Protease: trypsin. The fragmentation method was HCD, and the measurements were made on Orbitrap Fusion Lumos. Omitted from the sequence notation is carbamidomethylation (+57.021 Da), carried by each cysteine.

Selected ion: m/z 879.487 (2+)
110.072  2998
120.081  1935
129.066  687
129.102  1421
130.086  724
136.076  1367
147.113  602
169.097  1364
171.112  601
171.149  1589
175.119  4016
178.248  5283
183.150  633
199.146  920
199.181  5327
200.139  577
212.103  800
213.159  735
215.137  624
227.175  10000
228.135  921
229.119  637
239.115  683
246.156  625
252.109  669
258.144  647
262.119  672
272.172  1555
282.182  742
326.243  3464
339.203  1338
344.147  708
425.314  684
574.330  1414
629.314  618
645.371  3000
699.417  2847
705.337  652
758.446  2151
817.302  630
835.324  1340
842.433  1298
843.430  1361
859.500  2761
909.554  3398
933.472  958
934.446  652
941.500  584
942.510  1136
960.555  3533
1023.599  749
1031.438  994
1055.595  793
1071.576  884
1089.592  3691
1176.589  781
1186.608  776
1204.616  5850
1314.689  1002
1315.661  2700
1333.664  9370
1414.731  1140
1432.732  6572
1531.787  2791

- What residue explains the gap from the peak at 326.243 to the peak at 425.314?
  The difference is 99.071, which corresponds to valine (V), residue mass 99.068.

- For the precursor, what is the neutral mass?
  In daltons, 1756.959, from (m/z − 1.00728) × 2.

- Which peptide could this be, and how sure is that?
  ILVVEDETTLANTLAR [0.99]

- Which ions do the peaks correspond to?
  227.175 -> b(2), 1333.664 -> y(12), 1432.732 -> y(13), 1204.616 -> y(11), 199.181 -> a(2), 175.119 -> y(1), 1089.592 -> y(10), 960.555 -> y(9), 326.243 -> b(3), 645.371 -> y(6), 1531.787 -> y(14), 859.500 -> y(8), 1315.661 -> y(12)-18, 758.446 -> y(7), 171.149 -> internal VV-28, 574.330 -> y(5), 1414.731 -> y(13)-18, 199.146 -> internal VV, 1071.576 -> y(10)-18, 1186.608 -> y(11)-18, 213.159 -> internal LV, 344.147 -> internal VED, 425.314 -> b(4), 229.119 -> internal VE, 246.156 -> y(2), 215.137 -> internal TL

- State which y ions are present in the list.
  y1, y2, y5, y6, y7, y8, y9, y10, y11, y12, y13 and y14.

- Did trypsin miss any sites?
  There are none.

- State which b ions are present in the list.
  b2, b3 and b4.